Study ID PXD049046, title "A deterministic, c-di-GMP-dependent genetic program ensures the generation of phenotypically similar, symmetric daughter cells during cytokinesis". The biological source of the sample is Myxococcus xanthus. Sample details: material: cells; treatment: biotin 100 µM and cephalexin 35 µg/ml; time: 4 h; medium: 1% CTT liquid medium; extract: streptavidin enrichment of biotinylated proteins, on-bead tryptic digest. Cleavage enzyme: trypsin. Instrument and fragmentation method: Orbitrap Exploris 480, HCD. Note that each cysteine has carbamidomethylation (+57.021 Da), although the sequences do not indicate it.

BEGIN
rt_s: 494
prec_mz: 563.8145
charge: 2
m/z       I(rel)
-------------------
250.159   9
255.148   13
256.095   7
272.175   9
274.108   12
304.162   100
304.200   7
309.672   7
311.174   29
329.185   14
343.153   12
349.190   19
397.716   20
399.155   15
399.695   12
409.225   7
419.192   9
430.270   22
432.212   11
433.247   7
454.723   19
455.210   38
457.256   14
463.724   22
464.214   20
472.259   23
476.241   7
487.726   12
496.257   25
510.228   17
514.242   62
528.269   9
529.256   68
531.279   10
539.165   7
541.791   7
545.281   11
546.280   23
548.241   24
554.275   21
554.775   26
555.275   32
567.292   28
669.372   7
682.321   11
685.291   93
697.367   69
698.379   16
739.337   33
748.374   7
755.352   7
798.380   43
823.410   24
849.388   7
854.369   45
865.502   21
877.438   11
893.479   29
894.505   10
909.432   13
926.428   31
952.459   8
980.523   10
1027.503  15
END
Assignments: 430.27 (y(4)) | 472.26 (b(4)) | 697.37 (b(6)) | 349.19 (b(6)^2+) | 397.72 (b(7)^2+) | 893.48 (b(8)) | 980.52 (b(9)) | 433.25 (y(8)-18^2+) | 669.37 (a(6)) | 865.50 (a(8))
Call: SRVEPQPVSK (highly likely)
Modifications: none
Chemical formula: C48H83N15O16
Precursor error: +0.2 ppm
Explained intensity: 16%
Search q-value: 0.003
Observed mass: 1125.614 Da
Order not shown by the fragments: S1-E4, P5-Q6
Probable co-eluting peptide: VTQLHEDER/2 at m/z 563.78, with 304.16 (y(2)) | 329.19 (b(3)) | 419.19 (y(3)) | 685.29 (y(5)) | 798.38 (y(6))